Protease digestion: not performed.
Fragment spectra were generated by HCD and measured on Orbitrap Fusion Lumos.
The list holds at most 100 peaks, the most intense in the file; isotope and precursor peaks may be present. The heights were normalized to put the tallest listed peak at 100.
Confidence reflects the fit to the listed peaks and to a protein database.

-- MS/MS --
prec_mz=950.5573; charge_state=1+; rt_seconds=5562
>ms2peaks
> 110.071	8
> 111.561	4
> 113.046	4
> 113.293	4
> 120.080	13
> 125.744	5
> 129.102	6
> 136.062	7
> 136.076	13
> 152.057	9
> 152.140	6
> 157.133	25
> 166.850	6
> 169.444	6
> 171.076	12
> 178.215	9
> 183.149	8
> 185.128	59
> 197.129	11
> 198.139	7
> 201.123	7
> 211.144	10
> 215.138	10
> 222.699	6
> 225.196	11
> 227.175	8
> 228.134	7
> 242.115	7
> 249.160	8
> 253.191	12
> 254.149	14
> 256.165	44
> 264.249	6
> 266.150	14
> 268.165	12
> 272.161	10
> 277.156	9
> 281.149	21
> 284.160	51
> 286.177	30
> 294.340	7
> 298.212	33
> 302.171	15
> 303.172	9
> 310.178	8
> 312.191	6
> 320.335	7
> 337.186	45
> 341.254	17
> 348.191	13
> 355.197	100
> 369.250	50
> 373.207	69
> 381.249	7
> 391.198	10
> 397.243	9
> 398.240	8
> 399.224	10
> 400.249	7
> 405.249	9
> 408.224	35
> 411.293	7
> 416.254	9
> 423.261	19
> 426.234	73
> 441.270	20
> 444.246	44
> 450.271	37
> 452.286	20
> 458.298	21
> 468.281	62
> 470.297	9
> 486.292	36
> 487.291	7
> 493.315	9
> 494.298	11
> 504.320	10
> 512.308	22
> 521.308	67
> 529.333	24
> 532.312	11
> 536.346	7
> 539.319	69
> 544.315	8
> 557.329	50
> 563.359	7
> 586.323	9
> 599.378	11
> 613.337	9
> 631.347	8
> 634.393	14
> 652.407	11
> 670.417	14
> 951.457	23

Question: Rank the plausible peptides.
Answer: ALSTLALYV
Probability: 99%
Competing matches: none

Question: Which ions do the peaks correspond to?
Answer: 136.08 Y immonium; 157.13 a2+; 185.13 b2+; 268.17 internal TLA-H2O; 272.16 b3+; 281.15 y2+; 284.16 internal LST-H2O; 286.18 internal TLA; 298.21 internal LAL; 302.17 internal LST; 348.19 internal ALY; 355.20 b4-H2O+; 373.21 b4+; 458.30 a5+; 468.28 b5-H2O+; 486.29 b5+; 487.29 b5+ isotope; 529.33 a6+; 539.32 b6-H2O+; 557.33 b6+; 652.41 b7-H2O+; 670.42 b7+

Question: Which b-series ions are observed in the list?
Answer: b2, b3, b4, b5, b6 and b7.

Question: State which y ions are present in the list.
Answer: y2.

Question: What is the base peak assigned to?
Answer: m/z 355.197 represents b4-H2O+, namely the first 4 residues (ALST), charge 1+ after loss of water.

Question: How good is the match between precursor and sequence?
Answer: The calculated m/z comes out at 950.5557, for an error of +1.7 ppm.